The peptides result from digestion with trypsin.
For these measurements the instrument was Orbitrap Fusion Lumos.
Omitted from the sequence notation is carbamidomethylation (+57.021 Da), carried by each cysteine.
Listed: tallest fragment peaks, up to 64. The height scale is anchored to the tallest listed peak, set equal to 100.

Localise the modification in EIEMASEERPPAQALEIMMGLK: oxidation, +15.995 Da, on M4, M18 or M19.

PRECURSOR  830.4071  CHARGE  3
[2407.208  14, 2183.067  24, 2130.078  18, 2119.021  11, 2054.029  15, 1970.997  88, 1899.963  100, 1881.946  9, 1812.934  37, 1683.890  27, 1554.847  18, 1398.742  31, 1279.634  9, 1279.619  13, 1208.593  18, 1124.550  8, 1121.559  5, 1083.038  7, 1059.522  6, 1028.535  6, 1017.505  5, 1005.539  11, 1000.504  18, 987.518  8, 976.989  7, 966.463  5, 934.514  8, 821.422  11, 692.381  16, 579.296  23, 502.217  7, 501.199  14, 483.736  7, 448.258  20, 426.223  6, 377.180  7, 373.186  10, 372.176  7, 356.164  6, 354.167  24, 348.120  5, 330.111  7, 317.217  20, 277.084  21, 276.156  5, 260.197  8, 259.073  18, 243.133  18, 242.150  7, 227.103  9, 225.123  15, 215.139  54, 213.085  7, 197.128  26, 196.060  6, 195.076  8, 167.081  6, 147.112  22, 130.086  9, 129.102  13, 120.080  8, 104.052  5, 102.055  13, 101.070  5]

It is on M4, making the peptide EIEM(ox)ASEERPPAQALEIMMGLK. The site that agrees with y16 at 1812.934, y17 at 1899.963 and y18 at 1970.997 is M4 and not M18. A fit to y16 at 1812.934, y17 at 1899.963 and y18 at 1970.997 is obtained with M4 and not with M19.

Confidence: 99%
Fragment assignments:
147.112	y1 +K
260.197	y2 +L
317.217	y3 +G
448.258	y4 +M
579.296	y5 +M
692.381	y6 +I
821.422	y7 +E
934.514	y8 +L
1005.539	y9 +A
1398.742	y13
1554.847	y14 +R
1683.890	y15 +E
1812.934	y16 +E
1899.963	y17 +S
1970.997	y18 +A
1059.522	y19++ +M(ox)
243.133	b2 +EI
372.176	b3 +E
129.102	y1-H2O
130.086	y1-NH3
1881.946	y17-H2O
2054.029	y19-CH4SO
2183.067	y20-CH4SO
225.123	b2-H2O
354.167	b3-H2O
501.199	b4-H2O
102.055	a1
215.139	a2
259.073	internal EM(ox)-H2O
277.084	internal EM(ox)
330.111	internal EM(ox)A-H2O
348.120	internal EM(ox)A
101.070	imm. Q
104.052	imm. M